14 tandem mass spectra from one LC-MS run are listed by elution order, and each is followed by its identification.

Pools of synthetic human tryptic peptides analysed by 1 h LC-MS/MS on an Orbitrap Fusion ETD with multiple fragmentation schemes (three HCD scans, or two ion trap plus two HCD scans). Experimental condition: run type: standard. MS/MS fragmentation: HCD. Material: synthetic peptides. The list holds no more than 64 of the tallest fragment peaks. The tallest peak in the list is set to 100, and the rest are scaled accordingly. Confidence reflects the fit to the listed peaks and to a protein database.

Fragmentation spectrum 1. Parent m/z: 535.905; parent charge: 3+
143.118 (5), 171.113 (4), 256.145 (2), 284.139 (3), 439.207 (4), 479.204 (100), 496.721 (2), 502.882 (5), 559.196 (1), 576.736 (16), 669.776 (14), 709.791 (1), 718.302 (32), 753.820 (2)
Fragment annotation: {"439.207": "y8²⁺", "496.721": "y9²⁺", "576.736": "y10²⁺", "669.776": "y11²⁺", "718.302": "y12²⁺", "479.204": "y12³⁺", "753.820": "y13²⁺", "502.882": "y13³⁺", "171.113": "b2", "709.791": "y12-NH3²⁺", "143.118": "a2", "256.145": "PW-CO internal", "284.139": "PW internal", "559.196": "PWC[Carbamidomethyl]D internal"}
Candidate peptides:
1. VAPWC[Carbamidomethyl]DC[Carbamidomethyl]GASGNRR: 0.90
Mods: carbamidomethylation on C5 and carbamidomethylation on C7
Chemical formula: C64H100N24O21S2
Matched intensity: 100%

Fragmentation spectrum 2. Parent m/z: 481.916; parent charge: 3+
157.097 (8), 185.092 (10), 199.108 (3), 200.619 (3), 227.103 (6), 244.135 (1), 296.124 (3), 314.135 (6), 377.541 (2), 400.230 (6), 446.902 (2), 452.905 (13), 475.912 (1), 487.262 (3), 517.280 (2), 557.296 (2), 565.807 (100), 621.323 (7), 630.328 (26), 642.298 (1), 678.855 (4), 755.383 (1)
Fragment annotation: {"400.230": "y4", "200.619": "y4²⁺", "487.262": "y5", "244.135": "y5²⁺", "517.280": "y10²⁺", "565.807": "y11²⁺", "377.541": "y11³⁺", "630.328": "y12²⁺", "678.855": "y13²⁺", "452.905": "y13³⁺", "185.092": "b2", "314.135": "b3", "557.296": "y11-NH3²⁺", "621.323": "y12-H2O²⁺", "296.124": "b3-H2O", "157.097": "a2", "475.912": "parent-H2O³⁺", "199.108": "PE-CO internal", "227.103": "PE internal"}
Candidate peptides:
1. SPEPGRYGLSPAGR: 0.90
Mods: none
Chemical formula: C62H98N20O20
Matched intensity: 98%

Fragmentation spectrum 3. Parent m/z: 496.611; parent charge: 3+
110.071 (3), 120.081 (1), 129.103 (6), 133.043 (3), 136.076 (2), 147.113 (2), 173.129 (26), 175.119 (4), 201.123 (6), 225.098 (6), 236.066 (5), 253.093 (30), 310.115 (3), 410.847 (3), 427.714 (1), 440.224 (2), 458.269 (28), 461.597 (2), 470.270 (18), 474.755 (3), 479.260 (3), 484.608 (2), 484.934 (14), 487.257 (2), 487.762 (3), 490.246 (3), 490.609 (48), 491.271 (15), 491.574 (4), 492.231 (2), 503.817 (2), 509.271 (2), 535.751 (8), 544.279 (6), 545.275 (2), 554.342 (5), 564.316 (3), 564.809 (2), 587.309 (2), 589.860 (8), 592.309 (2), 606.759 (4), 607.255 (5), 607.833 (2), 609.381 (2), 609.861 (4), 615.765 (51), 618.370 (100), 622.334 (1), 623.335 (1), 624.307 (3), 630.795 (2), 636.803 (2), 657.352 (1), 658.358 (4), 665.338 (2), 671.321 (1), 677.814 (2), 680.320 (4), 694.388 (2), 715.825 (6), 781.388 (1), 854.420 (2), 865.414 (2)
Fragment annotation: {"175.119": "y1", "609.381": "y5", "503.817": "y9²⁺", "554.342": "y10²⁺", "589.860": "y11²⁺", "618.370": "y12²⁺", "458.269": "y13³⁺", "253.093": "b2", "310.115": "b3", "440.224": "b9²⁺", "657.352": "b13²⁺", "609.861": "y12-NH3²⁺", "487.762": "b10-H2O²⁺", "225.098": "a2", "490.609": "parent-H2O³⁺", "110.071": "immonium H"}
Candidate peptides:
1. DHGATGRALLHLAR: 0.90
Mods: none
Chemical formula: C63H106N24O18
Matched intensity: 50%

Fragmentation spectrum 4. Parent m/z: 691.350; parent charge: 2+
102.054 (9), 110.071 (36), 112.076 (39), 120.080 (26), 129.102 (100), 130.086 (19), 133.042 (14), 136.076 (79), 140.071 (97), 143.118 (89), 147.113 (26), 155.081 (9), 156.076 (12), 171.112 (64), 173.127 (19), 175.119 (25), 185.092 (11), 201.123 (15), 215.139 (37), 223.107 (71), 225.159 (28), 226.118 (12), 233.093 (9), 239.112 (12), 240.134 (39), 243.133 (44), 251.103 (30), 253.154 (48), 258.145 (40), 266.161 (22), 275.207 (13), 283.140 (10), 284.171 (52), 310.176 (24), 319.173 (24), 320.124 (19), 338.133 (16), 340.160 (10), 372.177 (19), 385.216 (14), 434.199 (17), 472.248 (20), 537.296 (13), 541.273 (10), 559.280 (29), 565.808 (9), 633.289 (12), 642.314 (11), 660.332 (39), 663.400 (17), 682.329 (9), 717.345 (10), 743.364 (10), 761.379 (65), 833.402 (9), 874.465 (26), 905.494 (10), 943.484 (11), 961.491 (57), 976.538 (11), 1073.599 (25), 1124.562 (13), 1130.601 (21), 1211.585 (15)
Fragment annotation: {"147.113": "y1", "284.171": "y2", "385.216": "y3", "472.248": "y4", "559.280": "y5", "660.332": "y6", "761.379": "y7", "874.465": "y8", "961.491": "y9", "1124.562": "y10", "1211.585": "y11", "171.112": "b2", "258.145": "b3", "129.102": "y1-H2O", "130.086": "y1-NH3", "266.161": "y2-H2O", "541.273": "y5-H2O", "642.314": "y6-H2O", "743.364": "y7-H2O", "943.484": "y9-H2O", "240.134": "b3-H2O", "143.118": "a2", "173.127": "LS-CO internal", "201.123": "LS internal", "215.139": "LT internal", "223.107": "SY-CO internal", "233.093": "SY-H2O internal", "239.112": "TH internal", "251.103": "SY internal", "320.124": "SYS-H2O internal", "338.133": "SYS internal", "110.071": "immonium H", "136.076": "immonium Y"}
Candidate peptides:
1. GLSYSLTTSSTHK: 0.99
Mods: none
Chemical formula: C59H96N16O22
Matched intensity: 63%

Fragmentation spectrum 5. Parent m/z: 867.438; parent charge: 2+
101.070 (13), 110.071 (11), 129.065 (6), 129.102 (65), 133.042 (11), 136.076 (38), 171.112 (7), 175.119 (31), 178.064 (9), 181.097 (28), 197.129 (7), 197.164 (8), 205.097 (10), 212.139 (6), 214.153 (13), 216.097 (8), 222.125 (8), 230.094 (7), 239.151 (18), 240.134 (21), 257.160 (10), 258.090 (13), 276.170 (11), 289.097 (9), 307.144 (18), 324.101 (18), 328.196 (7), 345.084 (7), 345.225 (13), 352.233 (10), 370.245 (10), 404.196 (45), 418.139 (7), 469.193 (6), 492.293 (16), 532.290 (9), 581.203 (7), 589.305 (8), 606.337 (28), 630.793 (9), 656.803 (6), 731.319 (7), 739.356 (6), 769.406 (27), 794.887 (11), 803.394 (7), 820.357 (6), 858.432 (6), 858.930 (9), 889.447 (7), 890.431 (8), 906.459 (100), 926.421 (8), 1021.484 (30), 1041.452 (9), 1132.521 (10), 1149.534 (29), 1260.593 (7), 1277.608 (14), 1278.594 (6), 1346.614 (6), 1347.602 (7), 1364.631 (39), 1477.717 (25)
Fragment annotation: {"175.119": "y1", "345.225": "y3", "492.293": "y4", "606.337": "y5", "769.406": "y6", "906.459": "y7", "1021.484": "y8", "1149.534": "y9", "1277.608": "y10", "1364.631": "y11", "1477.717": "y12", "739.356": "y12²⁺", "803.394": "y13²⁺", "257.160": "b2", "370.245": "b3", "328.196": "y3-NH3", "589.305": "y5-NH3", "1132.521": "y9-NH3", "630.793": "y10-NH3²⁺", "1346.614": "y11-H2O", "1347.602": "y11-NH3", "794.887": "y13-NH3²⁺", "239.151": "b2-H2O", "240.134": "b2-NH3", "352.233": "b3-H2O", "858.432": "parent-H2O²⁺", "858.930": "parent-NH3²⁺", "171.112": "GL internal", "205.097": "FG internal", "216.097": "SQ internal", "101.070": "immonium Q", "110.071": "immonium H", "136.076": "immonium Y"}
Candidate peptides:
1. KQLSQQDHYNFGLR: 0.99
Mods: none
Chemical formula: C76H116N24O23
Matched intensity: 61%

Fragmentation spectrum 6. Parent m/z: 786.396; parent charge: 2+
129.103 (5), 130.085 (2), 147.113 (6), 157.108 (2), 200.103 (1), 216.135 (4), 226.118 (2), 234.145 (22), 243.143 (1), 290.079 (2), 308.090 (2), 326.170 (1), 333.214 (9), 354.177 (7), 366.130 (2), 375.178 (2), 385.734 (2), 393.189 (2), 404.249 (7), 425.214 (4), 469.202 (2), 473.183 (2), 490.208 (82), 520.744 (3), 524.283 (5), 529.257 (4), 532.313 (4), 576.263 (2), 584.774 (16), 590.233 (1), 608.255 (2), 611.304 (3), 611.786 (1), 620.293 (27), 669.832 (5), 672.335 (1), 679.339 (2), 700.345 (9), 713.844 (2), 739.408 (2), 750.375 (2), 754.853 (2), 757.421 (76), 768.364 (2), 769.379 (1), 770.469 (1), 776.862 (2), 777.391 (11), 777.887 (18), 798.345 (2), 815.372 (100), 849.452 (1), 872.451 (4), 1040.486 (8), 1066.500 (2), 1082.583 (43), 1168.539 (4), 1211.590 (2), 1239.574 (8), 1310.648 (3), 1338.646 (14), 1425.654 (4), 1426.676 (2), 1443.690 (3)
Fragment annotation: {"147.113": "y1", "234.145": "y2", "333.214": "y3", "404.249": "y4", "532.313": "y5", "757.421": "y7", "872.451": "y8", "1082.583": "y10", "375.178": "b3", "490.208": "b4", "700.345": "b6", "815.372": "b7", "1040.486": "b9", "520.744": "b9²⁺", "1168.539": "b10", "584.774": "b10²⁺", "1239.574": "b11", "620.293": "b11²⁺", "1338.646": "b12", "669.832": "b12²⁺", "129.103": "y1-H2O", "130.085": "y1-NH3", "216.135": "y2-H2O", "739.408": "y7-H2O", "1310.648": "y12-H2O", "473.183": "b4-NH3", "798.345": "b7-NH3", "576.263": "b10-NH3²⁺", "611.786": "b11-NH3²⁺", "1211.590": "a11", "777.391": "parent-H2O²⁺", "777.887": "parent-NH3²⁺", "200.103": "QA internal", "226.118": "PQ internal", "326.170": "DPI internal", "354.177": "PQQ internal", "425.214": "PQQA internal", "469.202": "DPQQ internal", "524.283": "PQQAV internal", "679.339": "PIDPQQ internal"}
Candidate peptides:
1. RSMDPIDPQQAVSK: 0.99
Mods: none
Chemical formula: C65H110N20O23S
Matched intensity: 92%

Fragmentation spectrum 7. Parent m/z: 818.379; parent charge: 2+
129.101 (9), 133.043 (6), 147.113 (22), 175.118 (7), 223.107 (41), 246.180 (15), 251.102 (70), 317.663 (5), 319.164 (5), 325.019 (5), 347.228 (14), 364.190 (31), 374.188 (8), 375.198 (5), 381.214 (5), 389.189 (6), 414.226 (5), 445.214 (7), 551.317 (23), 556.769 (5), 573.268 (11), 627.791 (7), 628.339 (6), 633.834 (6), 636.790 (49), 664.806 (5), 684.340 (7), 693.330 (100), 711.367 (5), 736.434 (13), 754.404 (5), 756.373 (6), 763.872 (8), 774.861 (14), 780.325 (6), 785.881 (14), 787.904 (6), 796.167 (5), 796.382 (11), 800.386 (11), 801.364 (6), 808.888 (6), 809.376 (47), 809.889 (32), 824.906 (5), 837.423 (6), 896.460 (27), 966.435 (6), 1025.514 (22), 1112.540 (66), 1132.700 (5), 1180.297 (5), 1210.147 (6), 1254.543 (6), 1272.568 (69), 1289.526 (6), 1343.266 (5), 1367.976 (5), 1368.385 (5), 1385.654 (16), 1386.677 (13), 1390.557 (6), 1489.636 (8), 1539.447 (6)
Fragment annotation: {"147.113": "y1", "246.180": "y2", "347.228": "y3", "551.317": "y5", "736.434": "y7", "896.460": "y8", "1025.514": "y9", "1112.540": "y10", "556.769": "y10²⁺", "1272.568": "y11", "636.790": "y11²⁺", "1385.654": "y12", "693.330": "y12²⁺", "774.861": "y13²⁺", "251.102": "b2", "364.190": "b3", "1289.526": "b11", "1489.636": "b13", "129.101": "y1-H2O", "223.107": "a2", "809.376": "parent-H2O²⁺", "133.043": "immonium C(cam)"}
Candidate peptides:
1. SYLC[Carbamidomethyl]SEC[Carbamidomethyl]GKGFTVK: 0.99
Mods: carbamidomethylation on C4 and carbamidomethylation on C7
Chemical formula: C70H110N18O23S2
Matched intensity: 69%

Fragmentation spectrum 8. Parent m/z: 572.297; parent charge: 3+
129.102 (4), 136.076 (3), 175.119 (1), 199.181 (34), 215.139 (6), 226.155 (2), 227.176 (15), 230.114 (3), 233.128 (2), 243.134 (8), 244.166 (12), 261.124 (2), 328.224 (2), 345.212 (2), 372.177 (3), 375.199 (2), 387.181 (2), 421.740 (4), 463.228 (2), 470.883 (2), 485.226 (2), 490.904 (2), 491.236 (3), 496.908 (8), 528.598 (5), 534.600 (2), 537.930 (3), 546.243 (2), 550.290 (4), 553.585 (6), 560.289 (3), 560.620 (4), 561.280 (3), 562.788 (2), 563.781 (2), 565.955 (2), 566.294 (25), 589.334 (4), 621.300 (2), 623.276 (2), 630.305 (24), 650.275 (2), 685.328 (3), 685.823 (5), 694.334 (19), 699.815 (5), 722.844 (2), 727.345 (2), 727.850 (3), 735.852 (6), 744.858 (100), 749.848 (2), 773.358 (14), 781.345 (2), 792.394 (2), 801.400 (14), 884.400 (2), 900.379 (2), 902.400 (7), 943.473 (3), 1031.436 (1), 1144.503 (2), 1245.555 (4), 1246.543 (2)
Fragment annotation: {"244.166": "y2", "345.212": "y3", "589.334": "y5", "943.473": "y8", "550.290": "y9²⁺", "630.305": "y10²⁺", "694.334": "y11²⁺", "463.228": "y11³⁺", "744.858": "y12²⁺", "496.908": "y12³⁺", "801.400": "y13²⁺", "534.600": "y13³⁺", "227.176": "b2", "328.224": "b3", "563.781": "b9²⁺", "129.102": "y1-H2O", "226.155": "y2-H2O", "621.300": "y10-H2O²⁺", "685.328": "y11-H2O²⁺", "685.823": "y11-NH3²⁺", "735.852": "y12-H2O²⁺", "792.394": "y13-H2O²⁺", "727.850": "b12-NH3²⁺", "199.181": "a2", "566.294": "parent-H2O³⁺", "215.139": "LT internal", "230.114": "TQ internal", "546.243": "TQC[Carbamidomethyl]R internal"}
Candidate peptides:
1. LLTQC[Carbamidomethyl]RPPC[Carbamidomethyl]PFTPK: 0.99
Mods: carbamidomethylation on C5 and carbamidomethylation on C9
Chemical formula: C76H123N21O20S2
Matched intensity: 73%

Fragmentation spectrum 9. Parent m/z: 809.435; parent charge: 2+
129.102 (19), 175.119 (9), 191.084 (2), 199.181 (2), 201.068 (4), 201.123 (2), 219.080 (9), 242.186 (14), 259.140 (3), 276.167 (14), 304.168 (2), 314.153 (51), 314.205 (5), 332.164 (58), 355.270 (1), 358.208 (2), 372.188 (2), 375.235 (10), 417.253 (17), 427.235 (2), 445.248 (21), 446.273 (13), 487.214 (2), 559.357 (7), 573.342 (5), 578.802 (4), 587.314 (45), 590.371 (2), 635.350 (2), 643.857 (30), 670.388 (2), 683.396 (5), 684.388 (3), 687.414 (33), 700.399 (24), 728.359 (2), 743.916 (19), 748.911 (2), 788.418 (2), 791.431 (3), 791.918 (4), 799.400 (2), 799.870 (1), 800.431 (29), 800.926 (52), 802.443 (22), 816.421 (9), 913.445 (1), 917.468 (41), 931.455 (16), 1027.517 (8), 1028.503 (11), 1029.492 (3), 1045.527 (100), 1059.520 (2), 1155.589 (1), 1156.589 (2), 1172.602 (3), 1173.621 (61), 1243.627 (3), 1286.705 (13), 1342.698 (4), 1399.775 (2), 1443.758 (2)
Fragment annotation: {"175.119": "y1", "276.167": "y2", "375.235": "y3", "446.273": "y4", "559.357": "y5", "687.414": "y6", "802.443": "y7", "917.468": "y8", "1045.527": "y9", "1173.621": "y10", "587.314": "y10²⁺", "1286.705": "y11", "643.857": "y11²⁺", "700.399": "y12²⁺", "743.916": "y13²⁺", "219.080": "b2", "332.164": "b3", "445.248": "b4", "573.342": "b5", "816.421": "b7", "931.455": "b8", "1059.520": "b9", "1172.602": "b10", "1243.627": "b11", "1342.698": "b12", "1443.758": "b13", "259.140": "y2-NH3", "358.208": "y3-NH3", "670.388": "y6-NH3", "1027.517": "y9-H2O", "1028.503": "y9-NH3", "1156.589": "y10-NH3", "578.802": "y10-NH3²⁺", "635.350": "y11-NH3²⁺", "201.068": "b2-H2O", "314.153": "b3-H2O", "427.235": "b4-H2O", "683.396": "b6-H2O", "799.400": "b7-NH3", "913.445": "b8-H2O", "191.084": "a2", "304.168": "a3", "417.253": "a4", "800.431": "parent-H2O²⁺", "800.926": "parent-NH3²⁺", "201.123": "SL internal", "242.186": "LK internal", "314.205": "SLL internal", "355.270": "LLK internal", "372.188": "KQD internal", "487.214": "KQDD internal"}
Candidate peptides:
1. MSLLKQDDQLAVTR: 0.99
Mods: none
Chemical formula: C68H120N20O23S
Matched intensity: 95%

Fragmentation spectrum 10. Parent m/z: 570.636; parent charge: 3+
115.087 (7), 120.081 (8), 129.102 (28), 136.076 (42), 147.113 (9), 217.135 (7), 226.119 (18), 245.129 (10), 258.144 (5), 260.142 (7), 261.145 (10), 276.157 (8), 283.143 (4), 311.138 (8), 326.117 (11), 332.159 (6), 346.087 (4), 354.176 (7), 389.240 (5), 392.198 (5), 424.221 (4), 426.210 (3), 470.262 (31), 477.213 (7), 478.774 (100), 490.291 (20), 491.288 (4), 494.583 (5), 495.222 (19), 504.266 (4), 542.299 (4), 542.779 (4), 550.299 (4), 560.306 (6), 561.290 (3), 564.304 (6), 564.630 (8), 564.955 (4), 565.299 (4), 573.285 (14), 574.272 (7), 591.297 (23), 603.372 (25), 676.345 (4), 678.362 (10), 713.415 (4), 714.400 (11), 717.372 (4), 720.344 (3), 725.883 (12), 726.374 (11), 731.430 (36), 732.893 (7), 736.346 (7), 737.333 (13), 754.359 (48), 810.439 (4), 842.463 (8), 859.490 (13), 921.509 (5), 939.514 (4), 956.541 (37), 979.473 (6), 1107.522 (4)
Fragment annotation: {"147.113": "y1", "276.157": "y2", "389.240": "y3", "490.291": "y4", "603.372": "y5", "731.430": "y6", "859.490": "y7", "956.541": "y8", "478.774": "y8²⁺", "560.306": "y9²⁺", "725.883": "y12²⁺", "260.142": "b2", "504.266": "b4", "591.297": "b5", "754.359": "b6", "426.210": "b7²⁺", "979.473": "b8", "1107.522": "b9", "129.102": "y1-H2O", "258.144": "y2-H2O", "713.415": "y6-H2O", "714.400": "y6-NH3", "842.463": "y7-NH3", "939.514": "y8-NH3", "470.262": "y8-NH3²⁺", "717.372": "y12-NH3²⁺", "573.285": "b5-H2O", "574.272": "b5-NH3", "736.346": "b6-H2O", "737.333": "b6-NH3", "564.630": "parent-H2O³⁺", "564.955": "parent-NH3³⁺", "217.135": "PF-CO internal", "226.119": "PQ internal", "245.129": "PF internal", "332.159": "PFS internal", "354.176": "PQQ internal", "495.222": "PFSY internal", "120.081": "immonium F", "136.076": "immonium Y"}
Candidate peptides:
1. KMPFSYPQQITIEK: 0.99
Mods: none
Chemical formula: C79H124N18O22S
Matched intensity: 82%

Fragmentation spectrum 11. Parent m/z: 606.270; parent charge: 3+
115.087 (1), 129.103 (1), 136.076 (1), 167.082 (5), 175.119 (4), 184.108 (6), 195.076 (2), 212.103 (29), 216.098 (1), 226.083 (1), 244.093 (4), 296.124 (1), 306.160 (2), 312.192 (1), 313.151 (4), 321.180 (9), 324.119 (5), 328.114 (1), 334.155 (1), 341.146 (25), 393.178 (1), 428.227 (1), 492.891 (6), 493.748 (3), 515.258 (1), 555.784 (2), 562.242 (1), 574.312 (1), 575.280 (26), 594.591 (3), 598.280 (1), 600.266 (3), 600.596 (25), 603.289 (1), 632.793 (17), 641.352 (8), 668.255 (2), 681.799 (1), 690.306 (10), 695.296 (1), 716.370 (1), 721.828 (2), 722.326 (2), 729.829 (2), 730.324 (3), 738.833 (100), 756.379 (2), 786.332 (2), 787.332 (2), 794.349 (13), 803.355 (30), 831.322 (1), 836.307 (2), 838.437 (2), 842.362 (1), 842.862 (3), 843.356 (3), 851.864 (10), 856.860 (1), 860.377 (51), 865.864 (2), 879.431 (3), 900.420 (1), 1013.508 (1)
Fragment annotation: {"175.119": "y1", "641.352": "y4", "321.180": "y4²⁺", "756.379": "y5", "428.227": "y6²⁺", "493.748": "y7²⁺", "575.280": "y8²⁺", "632.793": "y9²⁺", "690.306": "y10²⁺", "738.833": "y11²⁺", "492.891": "y11³⁺", "803.355": "y12²⁺", "860.377": "y13²⁺", "212.103": "b2", "341.146": "b3", "668.255": "b6", "831.322": "b7", "681.799": "y10-NH3²⁺", "729.829": "y11-H2O²⁺", "730.324": "y11-NH3²⁺", "794.349": "y12-H2O²⁺", "851.864": "y13-NH3²⁺", "195.076": "b2-NH3", "324.119": "b3-NH3", "184.108": "a2", "313.151": "a3", "600.266": "parent-H2O³⁺", "600.596": "parent-NH3³⁺", "216.098": "NE-CO internal", "226.083": "NE-H2O internal", "244.093": "NE internal", "328.114": "PDD internal", "136.076": "immonium Y"}
Candidate peptides:
1. PNEPDDYMVDYFRR: 0.99
Mods: none
Chemical formula: C80H113N21O26S
Matched intensity: 88%

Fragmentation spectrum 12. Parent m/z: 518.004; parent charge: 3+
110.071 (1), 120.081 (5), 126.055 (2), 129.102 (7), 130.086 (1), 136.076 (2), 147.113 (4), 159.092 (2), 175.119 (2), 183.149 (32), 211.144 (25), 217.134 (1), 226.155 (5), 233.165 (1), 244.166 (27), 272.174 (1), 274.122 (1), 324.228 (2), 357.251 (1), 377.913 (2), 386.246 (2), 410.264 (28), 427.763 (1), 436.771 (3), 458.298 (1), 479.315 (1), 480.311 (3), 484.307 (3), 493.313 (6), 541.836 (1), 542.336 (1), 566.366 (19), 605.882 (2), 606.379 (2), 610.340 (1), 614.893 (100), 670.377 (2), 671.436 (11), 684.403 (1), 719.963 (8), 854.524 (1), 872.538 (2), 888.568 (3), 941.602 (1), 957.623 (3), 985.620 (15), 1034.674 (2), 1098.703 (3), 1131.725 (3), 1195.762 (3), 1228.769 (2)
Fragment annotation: {"147.113": "y1", "244.166": "y2", "357.251": "y3", "458.298": "y4", "1034.674": "y9", "1131.725": "y10", "566.366": "y10²⁺", "1228.769": "y11", "614.893": "y11²⁺", "410.264": "y11³⁺", "671.436": "y12²⁺", "719.963": "y13²⁺", "480.311": "y13³⁺", "211.144": "b2", "324.228": "b3", "386.246": "b7²⁺", "1195.762": "b11", "129.102": "y1-H2O", "130.086": "y1-NH3", "226.155": "y2-H2O", "605.882": "y11-H2O²⁺", "606.379": "y11-NH3²⁺", "183.149": "a2"}
Candidate peptides:
1. IPLPPPRPLITLPK: 0.99
Mods: none
Chemical formula: C76H130N18O16
Matched intensity: 81%

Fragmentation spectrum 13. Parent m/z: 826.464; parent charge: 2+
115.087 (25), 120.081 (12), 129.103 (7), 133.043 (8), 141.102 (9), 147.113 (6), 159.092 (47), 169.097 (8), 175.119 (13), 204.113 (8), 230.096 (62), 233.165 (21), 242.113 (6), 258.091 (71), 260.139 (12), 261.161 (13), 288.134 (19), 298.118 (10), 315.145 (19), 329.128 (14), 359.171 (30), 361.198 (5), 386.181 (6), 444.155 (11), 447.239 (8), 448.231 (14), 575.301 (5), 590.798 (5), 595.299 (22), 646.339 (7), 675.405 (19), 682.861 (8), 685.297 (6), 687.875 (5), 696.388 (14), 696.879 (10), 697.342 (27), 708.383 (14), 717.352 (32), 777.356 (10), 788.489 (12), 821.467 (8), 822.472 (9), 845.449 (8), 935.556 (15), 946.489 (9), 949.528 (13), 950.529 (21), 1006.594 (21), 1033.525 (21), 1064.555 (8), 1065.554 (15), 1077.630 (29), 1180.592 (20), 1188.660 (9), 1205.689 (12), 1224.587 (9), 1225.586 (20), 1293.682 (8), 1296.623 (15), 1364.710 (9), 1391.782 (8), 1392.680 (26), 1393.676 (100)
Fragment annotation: {"147.113": "y1", "675.405": "y6", "788.489": "y7", "935.556": "y8", "1006.594": "y9", "1077.630": "y10", "1205.689": "y11", "1391.782": "y12", "696.388": "y12²⁺", "261.161": "b2", "447.239": "b3", "575.301": "b4", "646.339": "b5", "129.103": "y1-H2O", "1188.660": "y11-NH3", "233.165": "a2", "386.181": "WQA internal", "120.081": "immonium F", "159.092": "immonium W"}
Candidate peptides:
1. FLWQAAFIGKETLK: 0.99
Mods: none
Chemical formula: C81H122N18O19
Matched intensity: 25%

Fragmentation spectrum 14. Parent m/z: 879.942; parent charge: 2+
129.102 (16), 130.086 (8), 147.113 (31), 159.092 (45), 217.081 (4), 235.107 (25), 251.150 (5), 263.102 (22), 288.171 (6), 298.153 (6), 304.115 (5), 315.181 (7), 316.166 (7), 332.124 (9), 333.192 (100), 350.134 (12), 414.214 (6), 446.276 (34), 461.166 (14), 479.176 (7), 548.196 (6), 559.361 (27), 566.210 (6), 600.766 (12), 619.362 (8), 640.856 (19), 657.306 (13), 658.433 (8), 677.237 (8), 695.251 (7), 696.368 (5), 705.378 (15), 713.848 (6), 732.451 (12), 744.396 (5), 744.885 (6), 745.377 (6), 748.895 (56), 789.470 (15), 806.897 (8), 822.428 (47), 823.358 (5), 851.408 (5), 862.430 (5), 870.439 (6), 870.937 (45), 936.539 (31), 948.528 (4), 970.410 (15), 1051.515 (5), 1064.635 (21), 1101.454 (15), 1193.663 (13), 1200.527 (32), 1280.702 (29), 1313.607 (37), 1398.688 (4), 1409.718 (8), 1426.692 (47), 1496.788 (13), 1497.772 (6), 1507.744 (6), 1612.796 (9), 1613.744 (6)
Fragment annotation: {"147.113": "y1", "333.192": "y2", "446.276": "y3", "559.361": "y4", "658.433": "y5", "789.470": "y6", "936.539": "y7", "1064.635": "y8", "1193.663": "y9", "1280.702": "y10", "640.856": "y10²⁺", "705.378": "y11²⁺", "1496.788": "y12", "748.895": "y12²⁺", "822.428": "y13²⁺", "263.102": "b2", "350.134": "b3", "479.176": "b4", "566.210": "b5", "695.251": "b6", "970.410": "b8", "1101.454": "b9", "1200.527": "b10", "600.766": "b10²⁺", "1313.607": "b11", "657.306": "b11²⁺", "1426.692": "b12", "713.848": "b12²⁺", "806.897": "b13²⁺", "129.102": "y1-H2O", "130.086": "y1-NH3", "315.181": "y2-H2O", "316.166": "y2-NH3", "696.368": "y11-H2O²⁺", "332.124": "b3-H2O", "461.166": "b4-H2O", "548.196": "b5-H2O", "677.237": "b6-H2O", "235.107": "a2", "1398.688": "a12", "870.937": "parent-H2O²⁺", "217.081": "SE internal", "304.115": "SES internal", "159.092": "immonium W"}
Candidate peptides:
1. DFSESEKFMVLLWK: 0.99
Mods: none
Chemical formula: C83H123N17O23S
Matched intensity: 88%